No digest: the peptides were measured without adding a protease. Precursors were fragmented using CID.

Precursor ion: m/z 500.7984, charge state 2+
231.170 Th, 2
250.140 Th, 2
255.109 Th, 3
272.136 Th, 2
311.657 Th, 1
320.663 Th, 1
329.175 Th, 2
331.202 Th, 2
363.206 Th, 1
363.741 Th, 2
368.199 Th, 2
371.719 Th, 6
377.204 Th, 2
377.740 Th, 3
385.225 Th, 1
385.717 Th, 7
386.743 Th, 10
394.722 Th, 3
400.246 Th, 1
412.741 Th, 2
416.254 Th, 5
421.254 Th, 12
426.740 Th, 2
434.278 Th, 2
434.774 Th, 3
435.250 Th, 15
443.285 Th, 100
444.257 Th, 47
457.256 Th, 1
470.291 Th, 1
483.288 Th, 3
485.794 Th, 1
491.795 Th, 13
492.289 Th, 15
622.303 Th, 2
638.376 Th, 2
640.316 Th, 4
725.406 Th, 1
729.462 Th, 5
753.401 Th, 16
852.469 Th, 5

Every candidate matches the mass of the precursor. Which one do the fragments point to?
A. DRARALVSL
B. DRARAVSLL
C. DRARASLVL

C (DRARASLVL).

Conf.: near certain, 99%
Marked peaks: 231.170: y2, 729.462: y7, 443.285: y8++, 272.136: b2, 250.140: b4++, 329.175: b6++, 385.717: b7++, 435.250: b8++, 434.278: y8-H2O++, 434.774: y8-NH3++, 255.109: b2-NH3, 640.316: b6-NH3, 320.663: b6-NH3++, 753.401: b7-NH3, 377.204: b7-NH3++, 852.469: b8-NH3, 426.740: b8-NH3++, 491.795: precursor-H2O++, 492.289: precursor-NH3++